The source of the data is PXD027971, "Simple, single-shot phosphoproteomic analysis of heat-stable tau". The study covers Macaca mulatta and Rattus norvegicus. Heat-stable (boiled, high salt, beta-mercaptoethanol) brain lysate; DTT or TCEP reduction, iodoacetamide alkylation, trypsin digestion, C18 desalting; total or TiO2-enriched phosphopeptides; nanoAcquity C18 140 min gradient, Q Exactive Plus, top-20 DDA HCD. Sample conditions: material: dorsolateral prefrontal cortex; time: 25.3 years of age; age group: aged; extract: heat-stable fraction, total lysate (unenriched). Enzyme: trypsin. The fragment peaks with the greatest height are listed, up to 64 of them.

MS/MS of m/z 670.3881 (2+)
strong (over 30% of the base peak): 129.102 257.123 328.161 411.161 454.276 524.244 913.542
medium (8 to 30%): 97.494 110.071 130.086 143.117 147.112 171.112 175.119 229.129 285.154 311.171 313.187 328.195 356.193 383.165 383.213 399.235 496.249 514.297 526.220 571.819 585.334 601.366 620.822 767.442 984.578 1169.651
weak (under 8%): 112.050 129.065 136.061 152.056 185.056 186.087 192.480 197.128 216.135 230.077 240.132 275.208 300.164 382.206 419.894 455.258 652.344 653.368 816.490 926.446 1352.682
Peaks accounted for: 147.11 (y1 +K), 275.21 (y2 +K), 601.37 (y6), 816.49 (y8 +SK), 913.54 (y9 +P), 984.58 (y10 +A), 1169.65 (y13 +GGA), 585.33 (y13++), 171.11 (b2 +VA), 285.15 (b4 +GG), 356.19 (b5 +A), 129.10 (y1-H2O), 130.09 (y1-NH3), 143.12 (a2), 328.20 (a5), 186.09 (internal-AGG), 240.13 (internal-AAP), 257.12 (internal-AGGA), 313.19 (internal-PSK), 455.26 (internal-PASAK)
Proposed peptides:
  VAGGAAPSKPASAKK: 0.99
Monoisotopic mass: 1338.7619 Da | Intensity explained: 50% | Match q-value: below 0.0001 | Observed mass: 1338.762 Da | Residues whose order the peaks leave open: V1-A2, S8-K9, P10-A13